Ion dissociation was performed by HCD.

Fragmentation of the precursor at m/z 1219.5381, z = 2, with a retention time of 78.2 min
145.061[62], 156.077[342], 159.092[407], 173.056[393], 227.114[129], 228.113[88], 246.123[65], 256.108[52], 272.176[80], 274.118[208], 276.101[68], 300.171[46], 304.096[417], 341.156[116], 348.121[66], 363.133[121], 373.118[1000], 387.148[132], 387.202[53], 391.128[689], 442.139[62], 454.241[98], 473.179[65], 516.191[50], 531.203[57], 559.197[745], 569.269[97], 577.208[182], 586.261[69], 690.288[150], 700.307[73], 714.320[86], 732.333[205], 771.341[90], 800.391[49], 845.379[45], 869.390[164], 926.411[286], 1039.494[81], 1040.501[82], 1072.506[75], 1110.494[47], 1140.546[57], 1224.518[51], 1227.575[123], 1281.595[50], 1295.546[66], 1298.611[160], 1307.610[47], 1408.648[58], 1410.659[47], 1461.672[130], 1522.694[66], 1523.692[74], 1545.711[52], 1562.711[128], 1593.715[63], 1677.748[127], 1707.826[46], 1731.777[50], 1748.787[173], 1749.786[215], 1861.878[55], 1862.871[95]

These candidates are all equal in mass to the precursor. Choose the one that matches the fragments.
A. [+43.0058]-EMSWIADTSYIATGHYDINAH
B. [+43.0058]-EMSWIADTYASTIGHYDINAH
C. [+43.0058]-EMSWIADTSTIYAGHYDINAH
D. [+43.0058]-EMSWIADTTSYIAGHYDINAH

Answer: B
Ion matches (b and y): 18 for A, 22 for B, 18 for C and 18 for D.

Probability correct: 99%
Annotation:
* 145.06 = a1+
* 156.08 = y1+
* 159.09 = imm W
* 173.06 = b1+
* 227.11 = y2+
* 246.12 = int. SW-CO
* 256.11 = int. SW-H2O
* 272.18 = int. WI-CO
* 274.12 = int. SW
* 276.10 = a2+
* 300.17 = int. WI
* 304.10 = b2+
* 341.16 = y3+
* 363.13 = a3+
* 373.12 = b3-H2O+
* 387.20 = int. SWI
* 391.13 = b3+
* 454.24 = y4+
* 473.18 = int. GHYD
* 559.20 = b4-H2O+
* 569.27 = y5+
* 577.21 = b4+
* 690.29 = b5+
* 714.32 = y6-H2O+
* 732.33 = y6+
* 869.39 = y7+
* 926.41 = y8+
* 1039.49 = y9+
* 1040.50 = y9+ iso1
* 1140.55 = y10+
* 1227.58 = y11+
* 1281.60 = y12-NH3+
* 1298.61 = y12+
* 1461.67 = y13+
* 1562.71 = y14+
* 1677.75 = y15+
* 1748.79 = y16+
* 1749.79 = y16+ iso1
* 1861.88 = y17+
* 1862.87 = y17+ iso1